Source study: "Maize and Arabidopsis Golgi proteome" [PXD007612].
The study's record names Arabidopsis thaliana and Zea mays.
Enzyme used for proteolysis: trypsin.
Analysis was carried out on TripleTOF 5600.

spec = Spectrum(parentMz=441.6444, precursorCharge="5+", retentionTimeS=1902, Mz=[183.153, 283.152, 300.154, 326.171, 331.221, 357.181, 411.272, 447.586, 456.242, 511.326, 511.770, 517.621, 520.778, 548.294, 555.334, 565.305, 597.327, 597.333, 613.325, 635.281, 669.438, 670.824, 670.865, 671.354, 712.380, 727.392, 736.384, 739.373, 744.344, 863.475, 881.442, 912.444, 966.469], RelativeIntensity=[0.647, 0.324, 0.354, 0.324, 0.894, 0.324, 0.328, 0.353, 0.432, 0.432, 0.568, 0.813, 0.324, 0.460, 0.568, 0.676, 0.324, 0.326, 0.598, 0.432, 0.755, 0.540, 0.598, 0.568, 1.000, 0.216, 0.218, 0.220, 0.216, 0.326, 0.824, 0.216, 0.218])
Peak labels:
ion	m/z
y2 +RR	331.221
y4 +HE	597.327
y5 +D	712.380
y7 +LS	912.444
y9^2+ +GA	520.778
y11^2+ +GK	613.325
y12^2+ +D	670.824
y13^2+ +I	727.392
y14^3+ +P	517.621
b6	555.334
y8-NH3	966.469
y9-H2O^2+	511.770
int(DAL)	300.154
int(PID)	326.171
int(DALG)	357.181
Assignment: VVDALGVPIDGKGALSDHERR
Conf.: very likely
Mods: none; Formula: C94H158N30O31; Precursor mass error: +6.7 ppm; Explained intensity: 47%; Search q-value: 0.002; Measured neutral mass: 2203.186 Da